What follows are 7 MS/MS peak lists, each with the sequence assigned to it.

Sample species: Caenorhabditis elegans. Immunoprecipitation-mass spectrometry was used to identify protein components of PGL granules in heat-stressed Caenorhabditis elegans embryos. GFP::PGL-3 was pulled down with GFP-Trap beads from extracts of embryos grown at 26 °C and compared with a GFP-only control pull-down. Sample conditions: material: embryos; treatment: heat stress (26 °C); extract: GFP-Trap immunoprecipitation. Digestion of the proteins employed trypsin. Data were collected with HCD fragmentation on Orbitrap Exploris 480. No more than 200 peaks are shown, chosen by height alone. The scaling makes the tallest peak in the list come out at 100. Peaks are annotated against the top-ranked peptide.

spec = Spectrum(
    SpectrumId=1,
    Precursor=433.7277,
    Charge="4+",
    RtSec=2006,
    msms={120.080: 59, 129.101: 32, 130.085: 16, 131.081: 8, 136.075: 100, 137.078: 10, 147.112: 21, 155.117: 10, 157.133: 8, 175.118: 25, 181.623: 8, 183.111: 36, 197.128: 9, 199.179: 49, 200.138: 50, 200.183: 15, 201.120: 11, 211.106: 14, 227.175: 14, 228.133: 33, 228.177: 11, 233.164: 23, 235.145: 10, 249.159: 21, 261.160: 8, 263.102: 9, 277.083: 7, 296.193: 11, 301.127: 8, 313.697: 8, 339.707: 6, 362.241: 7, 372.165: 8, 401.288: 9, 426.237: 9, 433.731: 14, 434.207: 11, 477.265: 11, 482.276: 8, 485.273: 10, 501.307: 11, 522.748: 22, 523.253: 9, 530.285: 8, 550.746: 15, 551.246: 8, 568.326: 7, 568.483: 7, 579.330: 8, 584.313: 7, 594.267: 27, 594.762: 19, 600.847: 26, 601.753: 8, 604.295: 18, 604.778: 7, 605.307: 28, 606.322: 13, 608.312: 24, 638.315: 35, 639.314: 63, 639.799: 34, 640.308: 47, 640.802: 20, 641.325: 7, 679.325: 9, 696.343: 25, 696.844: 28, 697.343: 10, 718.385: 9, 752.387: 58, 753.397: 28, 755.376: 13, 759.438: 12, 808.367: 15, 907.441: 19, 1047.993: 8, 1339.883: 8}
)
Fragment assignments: 147.112 [y1] | 362.241 [y3] | 181.623 [y3 2+] | 477.265 [y4] | 679.325 [y6] | 808.367 [y7] | 907.441 [y8] | 522.748 [y9 2+] | 639.799 [y11 2+] | 696.343 [y12 2+] | 228.133 [b2] | 129.101 [y1-H2O] | 130.085 [y1-NH3] | 211.106 [b2-NH3] | 200.138 [a2] | 372.165 [internal AYH] | 136.075 [imm Y] | 137.078 [imm Y isotope] | 523.253 [y9 2+ isotope] | 696.844 [y12 2+ isotope] | 697.343 [y12 2+ 2nd isotope]
Sequence: LNILAYHVESDDSKK
Reliability: very high, 99%

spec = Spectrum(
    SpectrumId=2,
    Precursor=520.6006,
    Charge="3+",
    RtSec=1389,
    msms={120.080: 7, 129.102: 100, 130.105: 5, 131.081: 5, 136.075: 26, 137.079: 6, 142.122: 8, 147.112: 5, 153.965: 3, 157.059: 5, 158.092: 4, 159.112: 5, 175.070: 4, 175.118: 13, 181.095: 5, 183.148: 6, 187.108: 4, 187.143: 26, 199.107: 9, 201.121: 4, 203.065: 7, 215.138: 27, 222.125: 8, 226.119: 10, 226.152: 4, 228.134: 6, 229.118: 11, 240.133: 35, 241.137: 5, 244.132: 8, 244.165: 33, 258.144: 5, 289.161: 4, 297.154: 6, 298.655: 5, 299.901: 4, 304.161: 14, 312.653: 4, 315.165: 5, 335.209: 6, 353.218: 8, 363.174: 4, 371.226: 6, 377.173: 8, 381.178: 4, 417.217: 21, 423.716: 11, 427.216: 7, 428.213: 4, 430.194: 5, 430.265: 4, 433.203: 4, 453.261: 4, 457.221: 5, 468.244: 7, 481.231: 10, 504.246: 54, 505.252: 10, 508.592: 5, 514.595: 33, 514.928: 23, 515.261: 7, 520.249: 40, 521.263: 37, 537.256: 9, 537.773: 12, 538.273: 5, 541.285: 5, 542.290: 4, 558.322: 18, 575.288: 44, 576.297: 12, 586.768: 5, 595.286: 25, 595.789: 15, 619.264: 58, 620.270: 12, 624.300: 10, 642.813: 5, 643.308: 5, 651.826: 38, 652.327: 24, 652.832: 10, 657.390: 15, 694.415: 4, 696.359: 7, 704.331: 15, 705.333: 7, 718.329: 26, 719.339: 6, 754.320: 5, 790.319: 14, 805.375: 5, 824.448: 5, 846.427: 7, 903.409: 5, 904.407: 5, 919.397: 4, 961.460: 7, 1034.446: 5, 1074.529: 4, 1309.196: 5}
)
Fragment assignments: 175.118 [y1] | 304.161 [y2] | 433.203 [y3] | 504.246 [y4] | 619.264 [y5] | 718.329 [y6] | 846.427 [y7] | 423.716 [y7 2+] | 961.460 [y8] | 481.231 [y8 2+] | 1074.529 [y9] | 537.773 [y9 2+] | 595.286 [y10 2+] | 651.826 [y11 2+] | 258.144 [b2] | 371.226 [b3] | 158.092 [y1-NH3] | 586.768 [y10-NH3 2+] | 240.133 [b2-H2O] | 353.218 [b3-H2O] | 468.244 [b4-H2O] | 696.359 [b6-H2O] | 824.448 [b7-H2O] | 514.595 [precursor-H2O 3+] | 241.137 [b2-H2O isotope] | 505.252 [y4 isotope] | 514.928 [precursor-H2O 3+ isotope] | 515.261 [precursor-H2O 3+ 2nd isotope] | 538.273 [y9 2+ isotope] | 595.789 [y10 2+ isotope] | 620.270 [y5 isotope] | 652.327 [y11 2+ isotope] | 652.832 [y11 2+ 2nd isotope] | 719.339 [y6 isotope]
Sequence: EKLDLDKVDAEER
Reliability: very high, 99%

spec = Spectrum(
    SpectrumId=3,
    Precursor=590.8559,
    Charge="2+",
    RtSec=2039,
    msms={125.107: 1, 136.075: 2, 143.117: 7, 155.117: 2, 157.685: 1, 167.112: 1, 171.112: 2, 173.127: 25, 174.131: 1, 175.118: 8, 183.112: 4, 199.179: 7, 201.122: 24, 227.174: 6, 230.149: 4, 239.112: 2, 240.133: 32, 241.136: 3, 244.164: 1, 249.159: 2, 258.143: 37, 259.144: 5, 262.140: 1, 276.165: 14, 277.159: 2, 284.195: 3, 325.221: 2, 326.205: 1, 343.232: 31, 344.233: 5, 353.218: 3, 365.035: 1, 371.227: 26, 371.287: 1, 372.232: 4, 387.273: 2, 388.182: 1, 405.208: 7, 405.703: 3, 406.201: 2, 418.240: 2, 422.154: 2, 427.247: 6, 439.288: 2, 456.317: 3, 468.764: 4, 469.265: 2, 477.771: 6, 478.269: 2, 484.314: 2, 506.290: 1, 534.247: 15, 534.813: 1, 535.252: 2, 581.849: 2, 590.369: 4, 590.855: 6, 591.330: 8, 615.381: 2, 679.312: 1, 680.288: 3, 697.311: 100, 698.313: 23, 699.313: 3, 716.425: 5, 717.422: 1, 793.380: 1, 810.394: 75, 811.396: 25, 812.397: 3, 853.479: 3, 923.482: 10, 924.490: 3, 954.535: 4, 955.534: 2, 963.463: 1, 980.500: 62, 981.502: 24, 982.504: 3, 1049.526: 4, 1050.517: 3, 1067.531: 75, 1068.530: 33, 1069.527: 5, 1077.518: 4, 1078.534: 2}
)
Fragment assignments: 175.118 [y1] | 387.273 [y3] | 615.381 [y5] | 716.425 [y6] | 853.479 [y7] | 427.247 [y7 2+] | 954.535 [y8] | 477.771 [y8 2+] | 227.174 [b2] | 418.240 [y7-H2O 2+] | 468.764 [y8-H2O 2+] | 199.179 [a2] | 581.849 [precursor-H2O 2+] | 590.855 [precursor 2+] | 469.265 [y8-H2O 2+ isotope] | 478.269 [y8 2+ isotope] | 955.534 [y8 isotope]
Sequence: LITHTLDVIR
Reliability: high, 90%

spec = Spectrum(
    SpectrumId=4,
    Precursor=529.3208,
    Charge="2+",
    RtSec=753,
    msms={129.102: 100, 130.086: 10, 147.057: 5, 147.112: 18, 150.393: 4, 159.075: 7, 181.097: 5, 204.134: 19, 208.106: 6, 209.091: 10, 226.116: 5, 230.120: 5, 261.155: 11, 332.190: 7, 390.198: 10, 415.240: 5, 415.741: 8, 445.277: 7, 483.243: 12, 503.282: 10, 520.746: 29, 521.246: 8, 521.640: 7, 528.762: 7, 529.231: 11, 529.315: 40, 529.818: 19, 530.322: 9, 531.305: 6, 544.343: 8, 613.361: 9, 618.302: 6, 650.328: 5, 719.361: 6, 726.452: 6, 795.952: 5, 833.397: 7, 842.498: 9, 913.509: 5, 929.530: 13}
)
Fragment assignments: 147.112 [y1] | 261.155 [y2] | 332.190 [y3] | 445.277 [y4] | 544.343 [y5] | 842.498 [y8] | 929.530 [y9] | 613.361 [b6] | 726.452 [b7] | 129.102 [y1-H2O] | 130.086 [y1-NH3]
Sequence: KSAQVVLANK
Reliability: very high, 99%

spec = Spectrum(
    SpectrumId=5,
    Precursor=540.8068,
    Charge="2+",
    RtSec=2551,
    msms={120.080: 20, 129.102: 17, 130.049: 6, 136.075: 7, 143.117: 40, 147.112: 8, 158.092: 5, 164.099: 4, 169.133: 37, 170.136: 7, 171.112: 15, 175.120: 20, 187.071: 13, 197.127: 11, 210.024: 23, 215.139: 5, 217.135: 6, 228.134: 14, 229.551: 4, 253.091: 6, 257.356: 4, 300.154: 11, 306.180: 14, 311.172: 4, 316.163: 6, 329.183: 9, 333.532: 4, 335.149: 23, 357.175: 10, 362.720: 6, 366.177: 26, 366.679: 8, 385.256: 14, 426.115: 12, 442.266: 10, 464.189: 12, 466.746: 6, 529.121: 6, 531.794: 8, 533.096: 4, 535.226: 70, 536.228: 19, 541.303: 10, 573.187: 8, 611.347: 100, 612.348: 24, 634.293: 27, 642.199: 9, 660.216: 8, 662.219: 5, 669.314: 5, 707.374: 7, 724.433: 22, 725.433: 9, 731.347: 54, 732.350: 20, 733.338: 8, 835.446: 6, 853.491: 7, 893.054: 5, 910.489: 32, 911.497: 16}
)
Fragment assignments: 175.120 [y1] | 385.256 [y3] | 611.347 [y5] | 306.180 [y5 2+] | 724.433 [y6] | 362.720 [y6 2+] | 910.489 [y8] | 171.112 [b2] | 228.134 [b3] | 357.175 [b4] | 158.092 [y1-NH3] | 143.117 [a2] | 329.183 [a4] | 531.794 [precursor-H2O 2+] | 300.154 [internal LGE] | 612.348 [y5 isotope] | 725.433 [y6 isotope] | 911.497 [y8 isotope]
Sequence: GLGELPEPLR
Reliability: very high, 99%

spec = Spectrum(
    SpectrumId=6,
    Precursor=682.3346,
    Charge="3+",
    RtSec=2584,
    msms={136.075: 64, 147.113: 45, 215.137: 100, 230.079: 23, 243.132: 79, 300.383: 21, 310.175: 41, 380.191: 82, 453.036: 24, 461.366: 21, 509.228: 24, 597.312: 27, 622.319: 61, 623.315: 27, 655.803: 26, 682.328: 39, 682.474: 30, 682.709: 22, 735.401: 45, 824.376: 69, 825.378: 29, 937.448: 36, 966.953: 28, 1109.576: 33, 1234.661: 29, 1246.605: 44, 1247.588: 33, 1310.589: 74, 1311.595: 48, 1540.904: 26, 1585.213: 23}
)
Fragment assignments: 147.113 [y1] | 310.175 [y2] | 824.376 [y7] | 1310.589 [y11] | 655.803 [y11 2+] | 243.132 [b2] | 622.319 [b5] | 735.401 [b6] | 215.137 [a2] | 682.328 [precursor 3+] | 230.079 [internal ND] | 380.191 [internal LEH] | 136.075 [imm Y] | 825.378 [y7 isotope] | 1311.595 [y11 isotope]
Sequence: IELEHIPM(+15.99)EINDDGIYK
Reliability: high, 90%

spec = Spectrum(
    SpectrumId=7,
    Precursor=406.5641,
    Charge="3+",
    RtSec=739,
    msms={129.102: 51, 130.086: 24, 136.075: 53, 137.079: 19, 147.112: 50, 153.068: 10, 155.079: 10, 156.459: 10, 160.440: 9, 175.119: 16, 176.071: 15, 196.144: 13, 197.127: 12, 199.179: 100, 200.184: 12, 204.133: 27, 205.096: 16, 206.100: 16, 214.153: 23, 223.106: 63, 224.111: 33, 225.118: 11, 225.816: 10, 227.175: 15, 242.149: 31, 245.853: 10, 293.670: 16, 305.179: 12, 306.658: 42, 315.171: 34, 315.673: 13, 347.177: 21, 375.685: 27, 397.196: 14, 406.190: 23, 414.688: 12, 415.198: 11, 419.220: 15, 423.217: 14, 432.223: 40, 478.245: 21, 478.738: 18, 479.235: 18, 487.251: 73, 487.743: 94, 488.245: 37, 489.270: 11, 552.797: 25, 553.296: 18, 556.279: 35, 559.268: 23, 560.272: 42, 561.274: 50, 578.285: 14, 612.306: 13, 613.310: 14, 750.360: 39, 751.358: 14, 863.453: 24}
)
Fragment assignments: 147.112 [y1] | 204.133 [y2] | 305.179 [y3] | 419.220 [y4] | 556.279 [y5] | 347.177 [y6 2+] | 750.360 [y7] | 375.685 [y7 2+] | 863.453 [y8] | 432.223 [y8 2+] | 552.797 [y10 2+] | 227.175 [b2] | 129.102 [y1-H2O] | 130.086 [y1-NH3] | 423.217 [y8-H2O 2+] | 487.251 [y9-H2O 2+] | 487.743 [y9-NH3 2+] | 199.179 [a2] | 214.153 [internal IQ-CO] | 242.149 [internal IQ] | 200.184 [a2 isotope] | 488.245 [y9-NH3 2+ isotope] | 553.296 [y10 2+ isotope] | 751.358 [y7 isotope]
Sequence: IIQIGHHNTGK
Reliability: very high, 99%